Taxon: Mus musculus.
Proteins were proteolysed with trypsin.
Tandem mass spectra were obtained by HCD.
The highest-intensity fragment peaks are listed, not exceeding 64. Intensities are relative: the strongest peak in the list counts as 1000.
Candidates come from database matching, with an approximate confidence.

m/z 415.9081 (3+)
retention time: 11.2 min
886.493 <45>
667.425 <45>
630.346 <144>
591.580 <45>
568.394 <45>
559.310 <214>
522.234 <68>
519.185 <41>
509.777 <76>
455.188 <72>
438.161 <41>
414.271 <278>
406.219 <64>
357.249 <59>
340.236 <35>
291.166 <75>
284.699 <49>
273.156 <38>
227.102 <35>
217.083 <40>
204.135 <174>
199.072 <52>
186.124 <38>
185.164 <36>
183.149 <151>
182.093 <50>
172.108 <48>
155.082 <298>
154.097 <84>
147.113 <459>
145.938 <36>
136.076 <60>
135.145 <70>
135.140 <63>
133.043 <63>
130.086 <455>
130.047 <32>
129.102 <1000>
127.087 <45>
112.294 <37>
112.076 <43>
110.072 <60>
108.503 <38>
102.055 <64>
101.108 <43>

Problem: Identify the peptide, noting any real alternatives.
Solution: {"KVIRNIAC[+57.0215]SGK": 0.99}

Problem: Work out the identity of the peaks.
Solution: 147.113 [y(1)] | 204.135 [y(2)] | 291.166 [y(3)] | 522.234 [y(5)] | 509.777 [y(9)(2+)] | 559.310 [y(10)(2+)] | 129.102 [y(1)-18] | 130.086 [y(1)-17] | 186.124 [y(2)-18] | 273.156 [y(3)-18] | 101.108 [a(1)] | 133.043 [Imm-C(cam)]

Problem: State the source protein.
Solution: Glycogen phosphorylase, brain form (Pygb, Q8CI94), residues 801 to 811.